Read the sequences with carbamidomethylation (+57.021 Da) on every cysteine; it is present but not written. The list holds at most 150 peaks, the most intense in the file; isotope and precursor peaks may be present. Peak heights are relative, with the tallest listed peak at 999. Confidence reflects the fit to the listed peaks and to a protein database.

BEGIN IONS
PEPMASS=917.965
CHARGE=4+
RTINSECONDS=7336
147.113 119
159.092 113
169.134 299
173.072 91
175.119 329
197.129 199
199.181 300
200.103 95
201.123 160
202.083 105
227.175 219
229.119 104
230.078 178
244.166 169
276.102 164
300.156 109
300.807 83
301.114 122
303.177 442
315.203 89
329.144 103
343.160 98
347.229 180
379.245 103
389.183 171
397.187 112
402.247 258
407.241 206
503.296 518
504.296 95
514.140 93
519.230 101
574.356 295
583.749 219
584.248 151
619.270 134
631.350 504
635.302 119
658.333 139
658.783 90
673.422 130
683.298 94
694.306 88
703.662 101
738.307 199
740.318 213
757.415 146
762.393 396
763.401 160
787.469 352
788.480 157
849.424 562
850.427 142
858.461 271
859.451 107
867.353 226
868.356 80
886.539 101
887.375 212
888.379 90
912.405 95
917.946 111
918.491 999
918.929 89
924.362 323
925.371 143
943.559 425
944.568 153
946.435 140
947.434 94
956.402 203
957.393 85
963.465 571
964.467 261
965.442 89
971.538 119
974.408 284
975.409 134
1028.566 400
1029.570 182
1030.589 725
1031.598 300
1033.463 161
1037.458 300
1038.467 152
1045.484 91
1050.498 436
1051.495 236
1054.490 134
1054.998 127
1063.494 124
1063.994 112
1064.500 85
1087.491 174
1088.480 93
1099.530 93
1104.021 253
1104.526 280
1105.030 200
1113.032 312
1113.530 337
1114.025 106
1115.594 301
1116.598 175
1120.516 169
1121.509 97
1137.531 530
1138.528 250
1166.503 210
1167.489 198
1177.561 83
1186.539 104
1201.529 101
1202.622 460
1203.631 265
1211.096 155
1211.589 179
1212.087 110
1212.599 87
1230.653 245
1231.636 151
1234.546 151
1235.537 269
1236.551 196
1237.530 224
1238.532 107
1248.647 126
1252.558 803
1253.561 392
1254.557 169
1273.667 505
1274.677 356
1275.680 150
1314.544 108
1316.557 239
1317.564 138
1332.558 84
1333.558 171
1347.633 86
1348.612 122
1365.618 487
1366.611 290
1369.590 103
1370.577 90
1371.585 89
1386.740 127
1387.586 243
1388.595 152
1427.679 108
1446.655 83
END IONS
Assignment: LGVHPLSCHGWVLGEHGDSSVPVW[+31.9898]SGVNVAGVSLK
Confidence: 0.40
Peaks accounted for:
* 1030.59 = y11
* 943.56 = y10
* 787.47 = y8
* 1113.53 = b21^2+ 13C
* 1113.03 = b21^2+
* 1031.60 = y11 13C
* 574.36 = y6
* 1104.53 = b21-H2O^2+ 13C
* 1104.02 = b21-H2O^2+
* 1230.65 = y12-H2O
* 407.24 = b4
* 1105.03 = b21-H2O^2+ 13C2
* 347.23 = y3
* 1211.59 = b23^2+ 13C
* 1211.10 = b23^2+
* 944.57 = y10 13C
* 1231.64 = y12-NH3
* 1054.49 = b20-H2O^2+
* 673.42 = y7
* 1055.00 = b20-H2O^2+ 13C
* 1248.65 = y12
* 1063.49 = b20^2+
* 147.11 = y1
* 159.09 = Imm-W
* 1063.99 = b20^2+ 13C
* 1212.09 = b23^2+ 13C2
* 859.45 = y17^2+
* 1114.03 = b21^2+ 13C2
* 379.25 = a4
* 886.54 = y9
* 1212.60 = b23^2+ 13C3
* 1064.50 = b20^2+ 13C2

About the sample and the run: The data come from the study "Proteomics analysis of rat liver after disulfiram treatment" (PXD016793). The sample was sourced from Rattus norvegicus. Recorded for this sample: strain: Sprague-Dawley; material: liver; treatment: disulfiram; dose: 100 mg/kg body weight; medium: standard diet; time: 12 weeks. enzyme=trypsin. Fragmentation: HCD; instrument: Q Exactive.